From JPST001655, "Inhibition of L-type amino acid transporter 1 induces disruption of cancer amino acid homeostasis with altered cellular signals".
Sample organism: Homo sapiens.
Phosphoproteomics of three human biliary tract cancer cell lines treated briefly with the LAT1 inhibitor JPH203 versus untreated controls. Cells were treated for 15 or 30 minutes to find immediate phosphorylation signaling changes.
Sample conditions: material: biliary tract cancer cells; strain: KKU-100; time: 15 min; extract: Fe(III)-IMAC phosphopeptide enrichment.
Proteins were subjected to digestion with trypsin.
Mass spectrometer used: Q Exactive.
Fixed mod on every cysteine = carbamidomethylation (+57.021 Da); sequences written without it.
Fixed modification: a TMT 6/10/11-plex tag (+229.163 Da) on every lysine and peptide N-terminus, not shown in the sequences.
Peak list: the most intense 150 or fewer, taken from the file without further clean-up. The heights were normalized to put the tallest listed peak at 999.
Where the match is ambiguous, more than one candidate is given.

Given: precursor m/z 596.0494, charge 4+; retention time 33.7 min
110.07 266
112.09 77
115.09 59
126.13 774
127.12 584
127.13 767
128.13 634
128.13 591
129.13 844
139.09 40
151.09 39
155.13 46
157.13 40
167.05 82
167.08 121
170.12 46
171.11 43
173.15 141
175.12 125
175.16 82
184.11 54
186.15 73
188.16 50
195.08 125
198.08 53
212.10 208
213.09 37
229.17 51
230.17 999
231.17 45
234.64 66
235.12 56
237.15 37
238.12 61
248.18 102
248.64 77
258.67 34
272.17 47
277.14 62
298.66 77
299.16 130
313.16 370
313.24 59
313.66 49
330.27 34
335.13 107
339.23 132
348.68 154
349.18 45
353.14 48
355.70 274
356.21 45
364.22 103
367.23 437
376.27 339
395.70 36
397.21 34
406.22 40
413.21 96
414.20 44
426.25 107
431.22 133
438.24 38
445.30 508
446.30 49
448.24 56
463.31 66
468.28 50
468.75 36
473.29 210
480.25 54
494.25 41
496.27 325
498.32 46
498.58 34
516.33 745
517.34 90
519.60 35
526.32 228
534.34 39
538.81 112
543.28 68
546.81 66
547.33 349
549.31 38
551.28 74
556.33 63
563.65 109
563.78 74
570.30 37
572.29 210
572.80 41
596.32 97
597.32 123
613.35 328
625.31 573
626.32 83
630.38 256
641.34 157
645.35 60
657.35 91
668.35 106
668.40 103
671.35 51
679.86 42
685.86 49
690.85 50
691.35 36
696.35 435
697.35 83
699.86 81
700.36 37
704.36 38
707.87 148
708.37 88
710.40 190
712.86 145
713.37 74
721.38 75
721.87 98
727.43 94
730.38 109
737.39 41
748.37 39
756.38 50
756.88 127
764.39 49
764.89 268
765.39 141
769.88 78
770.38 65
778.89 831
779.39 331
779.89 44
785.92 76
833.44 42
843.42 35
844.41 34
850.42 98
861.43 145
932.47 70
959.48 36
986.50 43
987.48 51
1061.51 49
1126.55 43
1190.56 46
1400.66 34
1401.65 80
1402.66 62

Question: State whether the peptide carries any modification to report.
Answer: Affirmative: phosphorylation on S16.

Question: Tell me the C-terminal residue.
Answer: Residue: lysine (K).

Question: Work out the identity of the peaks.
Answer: 110.07 is immonium H | 112.09 is immonium R-NH3 | 126.13 is reporter ion | 127.12 is reporter ion | 127.13 is reporter ion | 128.13 is reporter ion | 128.13 is reporter ion | 129.13 is reporter ion | 184.11 is internal-NP-CO | 212.10 is internal-NP | 230.17 is whole tag | 231.17 is whole tag isotope | 248.64 is b2^2+ | 258.67 is y3-H3PO4^2+ | 313.16 is b3^2+ | 313.66 is b3^2+ isotope | 339.23 is a1 | 348.68 is b4^2+ | 349.18 is b4^2+ isotope | 364.22 is y5-H3PO4^2+ | 367.23 is b1 | 376.27 is y1 | 397.21 is b5^2+ | 413.21 is y5^2+ | 414.20 is internal-PTTN | 445.30 is y2-H3PO4 | 446.30 is y2-H3PO4 isotope | 448.24 is internal-PGHR | 468.28 is a2 | 494.25 is b7^2+ | 496.27 is b2 | 516.33 is y3-H3PO4 | 517.34 is y3-H3PO4 isotope | 519.60 is b12^3+ | 543.28 is y2 | 563.78 is b8-NH3^2+ | 572.29 is b8^2+ | 572.80 is b8^2+ isotope | 625.31 is b3 | 626.32 is b3 isotope | 630.38 is y4-H3PO4 | 668.35 is a4 | 671.35 is b10^2+ | 696.35 is b4 | 697.35 is b4 isotope | 712.86 is b11-H2O^2+ | 713.37 is b11-H2O^2+ isotope | 721.87 is b11^2+ | 727.43 is y5-H3PO4 | 769.88 is b12-H2O^2+ | 770.38 is b12-H2O^2+ isotope | 778.89 is b12^2+ | 779.39 is b12^2+ isotope | 779.89 is b12^2+ 2nd isotope | 843.42 is y13^2+ | 850.42 is b6 | 987.48 is b7 | 1126.55 is b8-NH3

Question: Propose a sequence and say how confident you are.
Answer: {"HEEAPGHRPTTNPNAS[Phospho]K": "secure"}

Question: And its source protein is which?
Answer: Cysteine and glycine-rich protein 1 (CSRP1, P21291), residues 92 to 108.